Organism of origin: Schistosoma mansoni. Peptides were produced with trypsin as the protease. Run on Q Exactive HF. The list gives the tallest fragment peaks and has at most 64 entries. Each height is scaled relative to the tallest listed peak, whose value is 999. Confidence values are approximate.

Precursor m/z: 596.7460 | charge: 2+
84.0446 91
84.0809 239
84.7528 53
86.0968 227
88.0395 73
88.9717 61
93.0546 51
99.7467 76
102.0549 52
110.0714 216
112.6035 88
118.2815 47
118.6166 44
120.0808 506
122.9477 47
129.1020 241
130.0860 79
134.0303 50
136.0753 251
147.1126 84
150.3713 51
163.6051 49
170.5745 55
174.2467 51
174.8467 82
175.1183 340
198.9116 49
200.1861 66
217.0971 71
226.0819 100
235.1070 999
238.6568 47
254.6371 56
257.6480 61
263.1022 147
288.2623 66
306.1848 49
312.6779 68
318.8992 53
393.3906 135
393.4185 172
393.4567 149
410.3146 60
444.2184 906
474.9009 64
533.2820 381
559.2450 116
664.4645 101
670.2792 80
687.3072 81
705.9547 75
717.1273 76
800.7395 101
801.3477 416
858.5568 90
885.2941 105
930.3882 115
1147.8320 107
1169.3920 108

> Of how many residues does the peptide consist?
Number of residues: 10.

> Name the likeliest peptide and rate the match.
DFENQDGPDR - near certain

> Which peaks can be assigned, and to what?
- 84.0446: Imm-E-H2O
- 88.0395: a1
- 102.0549: Imm-E
- 120.0808: Imm-F
- 175.1183: y1
- 235.1070: a2
- 263.1022: b2
- 444.2184: y4
- 559.2450: y5
- 670.2792: y6-NH3
- 687.3072: y6
- 801.3477: y7
- 930.3882: y8